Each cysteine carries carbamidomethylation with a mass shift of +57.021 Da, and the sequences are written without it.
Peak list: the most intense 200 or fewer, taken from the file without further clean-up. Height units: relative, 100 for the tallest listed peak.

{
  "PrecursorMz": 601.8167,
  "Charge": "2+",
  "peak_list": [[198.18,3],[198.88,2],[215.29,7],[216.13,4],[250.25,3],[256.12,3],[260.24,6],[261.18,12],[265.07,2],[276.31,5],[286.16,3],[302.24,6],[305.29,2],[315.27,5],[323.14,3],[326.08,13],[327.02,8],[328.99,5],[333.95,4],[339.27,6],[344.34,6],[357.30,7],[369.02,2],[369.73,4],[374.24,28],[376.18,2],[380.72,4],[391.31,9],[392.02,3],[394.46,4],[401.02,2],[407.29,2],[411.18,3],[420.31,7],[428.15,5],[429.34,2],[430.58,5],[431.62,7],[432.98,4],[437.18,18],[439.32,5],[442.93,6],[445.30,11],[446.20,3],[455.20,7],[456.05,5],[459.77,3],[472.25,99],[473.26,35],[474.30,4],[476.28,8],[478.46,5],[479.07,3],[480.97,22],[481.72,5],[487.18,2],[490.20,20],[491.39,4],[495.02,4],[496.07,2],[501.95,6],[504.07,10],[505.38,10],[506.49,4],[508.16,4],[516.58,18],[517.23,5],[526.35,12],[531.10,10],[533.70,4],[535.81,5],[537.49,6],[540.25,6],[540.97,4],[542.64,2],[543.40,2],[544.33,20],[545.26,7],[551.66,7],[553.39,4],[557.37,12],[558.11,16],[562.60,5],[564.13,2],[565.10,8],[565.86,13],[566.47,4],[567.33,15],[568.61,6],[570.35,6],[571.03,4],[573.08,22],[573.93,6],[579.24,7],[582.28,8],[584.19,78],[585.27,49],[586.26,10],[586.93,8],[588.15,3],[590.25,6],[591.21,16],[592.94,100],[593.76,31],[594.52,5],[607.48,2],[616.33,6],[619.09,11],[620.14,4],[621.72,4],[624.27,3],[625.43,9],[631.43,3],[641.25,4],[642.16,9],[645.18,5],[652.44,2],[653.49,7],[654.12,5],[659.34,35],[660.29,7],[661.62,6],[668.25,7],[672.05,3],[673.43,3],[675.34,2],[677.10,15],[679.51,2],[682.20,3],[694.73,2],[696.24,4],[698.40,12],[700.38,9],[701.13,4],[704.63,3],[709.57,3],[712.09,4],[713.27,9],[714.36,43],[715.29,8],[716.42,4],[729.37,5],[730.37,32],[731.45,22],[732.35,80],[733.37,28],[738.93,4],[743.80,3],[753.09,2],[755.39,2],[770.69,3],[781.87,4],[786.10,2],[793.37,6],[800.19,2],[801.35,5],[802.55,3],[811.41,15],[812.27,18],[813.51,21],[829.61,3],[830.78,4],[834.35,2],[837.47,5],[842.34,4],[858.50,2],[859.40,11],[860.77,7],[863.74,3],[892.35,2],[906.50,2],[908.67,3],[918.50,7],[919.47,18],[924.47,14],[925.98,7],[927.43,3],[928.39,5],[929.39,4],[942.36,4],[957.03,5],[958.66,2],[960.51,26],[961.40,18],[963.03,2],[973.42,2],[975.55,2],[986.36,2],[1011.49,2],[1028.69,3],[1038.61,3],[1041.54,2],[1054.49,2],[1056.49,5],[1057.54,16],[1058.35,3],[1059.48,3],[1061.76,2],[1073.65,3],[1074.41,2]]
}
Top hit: ELTEADGIINK [0.99]
Molecular formula: C51H87N13O20
Theoretical neutral mass: 1201.6190 Da
Precursor mass error: -0.2 ppm
Source protein: Uncharacterized protein (KP509_34G055000, A0A8T2QK62)
Protein positions: 1344-1354
Measured neutral mass: 1201.619 Da
Order not fixed by the main ion series: E1-L2, G7-I8
Assignments: 261.18 -> y2, 326.08 -> b3-H2O, 374.24 -> y3, 445.30 -> a4, 455.20 -> b4-H2O, 480.97 -> y9++, 526.35 -> b5-H2O or y5-H2O, 544.33 -> y5, 545.26 -> y5 M+1, 592.94 -> precursor-H2O++, 659.34 -> y6, 660.29 -> y6 M+1, 698.40 -> b7-H2O, 730.37 -> y7, 811.41 -> b8-H2O, 859.40 -> y8, 924.47 -> b9-H2O, 960.51 -> y9, 961.40 -> y9 M+1, 1056.49 -> b10

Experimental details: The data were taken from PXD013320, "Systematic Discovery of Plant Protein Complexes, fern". Sample organism: Ceratopteris richardii. The sample: run type: fraction series; material: frond extract; extract: native extract, size exclusion chromatography. The digest was prepared with trypsin. Instrument used: Orbitrap Fusion. Fragment tolerance: 0.5 m/z.